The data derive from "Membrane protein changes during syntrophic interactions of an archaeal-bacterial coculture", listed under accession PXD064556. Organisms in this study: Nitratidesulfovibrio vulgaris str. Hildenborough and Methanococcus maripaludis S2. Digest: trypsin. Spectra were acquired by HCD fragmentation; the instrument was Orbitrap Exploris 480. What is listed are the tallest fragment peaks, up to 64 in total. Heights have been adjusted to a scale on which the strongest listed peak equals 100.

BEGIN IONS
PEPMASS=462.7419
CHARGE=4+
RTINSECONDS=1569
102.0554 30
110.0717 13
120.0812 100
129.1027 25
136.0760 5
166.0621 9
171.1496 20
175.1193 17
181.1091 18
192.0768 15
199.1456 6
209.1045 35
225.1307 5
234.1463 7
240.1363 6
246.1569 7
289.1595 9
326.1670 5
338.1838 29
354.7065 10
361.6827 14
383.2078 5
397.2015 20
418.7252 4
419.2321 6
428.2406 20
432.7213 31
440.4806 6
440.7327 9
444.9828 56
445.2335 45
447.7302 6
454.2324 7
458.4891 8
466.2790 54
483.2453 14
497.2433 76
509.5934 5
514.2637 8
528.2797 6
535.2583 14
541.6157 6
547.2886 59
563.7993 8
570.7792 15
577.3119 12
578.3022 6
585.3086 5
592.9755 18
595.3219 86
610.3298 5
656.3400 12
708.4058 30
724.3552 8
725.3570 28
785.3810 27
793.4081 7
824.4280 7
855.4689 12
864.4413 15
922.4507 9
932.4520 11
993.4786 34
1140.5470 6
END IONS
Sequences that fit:
1. AHLREDAAEFLEKYR	confident
Modified residues: none | Formula: C82H126N24O25 | Share of listed intensity explained: 75% | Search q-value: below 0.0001 | Taxon: Nitratidesulfovibrio vulgaris | Precursor neutral mass: 1846.938 Da
Annotation: 120.0812 immonium F, 595.3219 y4, 497.2433 b9 2+, 547.2886 y13 3+, 444.9828 y14 4+, 466.2790 y3, 445.2335 y14 4+ iso1, 209.1045 b2, 993.4786 b9, 432.7213 b8 2+, 102.0554 immonium E, 708.4058 y5, 338.1838 y2, 428.2406 y6 2+, 397.2015 b7 2+, 592.9755 y14 3+, 181.1091 a2, 175.1193 y1, 570.7792 b10 2+, 864.4413 b8, 361.6827 b6 2+, 110.0717 immonium H, 855.4689 y6, 577.3119 y4-H2O, 354.7065 y5 2+, 289.1595 y4-H2O 2+, 458.4891 precursor-NH3 4+, 563.7993 y9 2+, 514.2637 internal LRED, 1140.5470 b10, 528.2797 y8 2+, 419.2321 y6-H2O 2+, 225.1307 y3-NH3 2+, 136.0760 immonium Y, 509.5934 y12 3+